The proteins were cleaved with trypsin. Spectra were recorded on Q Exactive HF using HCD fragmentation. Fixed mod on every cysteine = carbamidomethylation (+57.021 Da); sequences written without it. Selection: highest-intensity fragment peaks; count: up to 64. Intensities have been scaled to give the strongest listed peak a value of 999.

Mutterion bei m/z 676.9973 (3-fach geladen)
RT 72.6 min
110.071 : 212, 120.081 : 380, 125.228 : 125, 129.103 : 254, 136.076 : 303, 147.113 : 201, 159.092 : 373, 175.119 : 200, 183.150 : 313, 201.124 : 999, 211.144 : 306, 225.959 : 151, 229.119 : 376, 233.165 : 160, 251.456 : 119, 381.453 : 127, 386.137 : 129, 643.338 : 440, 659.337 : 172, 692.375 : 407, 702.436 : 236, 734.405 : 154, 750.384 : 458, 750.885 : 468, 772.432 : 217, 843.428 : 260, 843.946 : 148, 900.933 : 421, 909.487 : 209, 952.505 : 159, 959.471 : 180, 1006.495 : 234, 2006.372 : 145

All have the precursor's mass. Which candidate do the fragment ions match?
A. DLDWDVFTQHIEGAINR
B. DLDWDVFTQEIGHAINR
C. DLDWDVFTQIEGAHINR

The answer is A. Counting the matched b and y ions gives 9 for A, 7 for B and 7 for C.

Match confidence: 0.99
Peak assignments:
175.119 y1
659.337 y6
772.432 y7
909.487 y8
643.338 y11++
750.384 y13++
843.428 y14++
900.933 y15++
229.119 b2
201.124 a2
110.071 immonium H
120.081 immonium F
159.092 immonium W
750.885 y13++ isotope